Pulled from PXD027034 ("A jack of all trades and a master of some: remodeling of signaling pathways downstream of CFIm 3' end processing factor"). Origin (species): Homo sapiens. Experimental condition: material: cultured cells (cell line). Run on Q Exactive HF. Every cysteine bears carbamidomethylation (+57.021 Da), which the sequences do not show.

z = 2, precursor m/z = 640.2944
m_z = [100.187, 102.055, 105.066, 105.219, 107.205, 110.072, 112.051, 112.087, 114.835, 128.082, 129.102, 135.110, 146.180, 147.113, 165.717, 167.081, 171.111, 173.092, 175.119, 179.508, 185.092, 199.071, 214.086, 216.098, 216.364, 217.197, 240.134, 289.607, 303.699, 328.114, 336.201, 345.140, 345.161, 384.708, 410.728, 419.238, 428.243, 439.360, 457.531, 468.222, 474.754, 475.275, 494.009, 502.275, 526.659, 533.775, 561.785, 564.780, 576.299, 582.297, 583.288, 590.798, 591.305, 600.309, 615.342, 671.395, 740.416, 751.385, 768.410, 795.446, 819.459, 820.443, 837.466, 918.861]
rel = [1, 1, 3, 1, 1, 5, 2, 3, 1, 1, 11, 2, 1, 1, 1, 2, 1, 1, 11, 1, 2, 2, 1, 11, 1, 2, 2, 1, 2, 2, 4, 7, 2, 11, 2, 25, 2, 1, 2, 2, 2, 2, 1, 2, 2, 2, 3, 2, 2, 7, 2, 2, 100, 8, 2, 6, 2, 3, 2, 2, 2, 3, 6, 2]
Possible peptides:
1. SQEPS[Phospho]PVGSRR	99%
PTMs: phosphorylation on S5; Molecular formula: C48H83N18O21P; Calculated mass: 1278.5718 Da; Cleavages seen: 5 of 10; Observed mass: 1278.574 Da; Order not fixed by the main ion series: S1-Q2, P4-S5, P6-V7, G8-R10
Labelled peaks:
ion	m/z
y(1) +R	175.119
y(4) +GSR	475.275
y(6) +PV	671.395
y(6) 2+	336.201
y(8) 2+ +PS[Phospho]	468.222
b(2) +SQ	216.098
b(3) +E	345.140
y(7)-H3PO4	740.416
y(8)-H3PO4	837.466
y(8)-H3PO4 2+	419.238
b(2)-NH3	199.071
b(3)-NH3	328.114
precursor-H3PO4 2+	591.305
imm E	102.055
imm R-NH3	112.087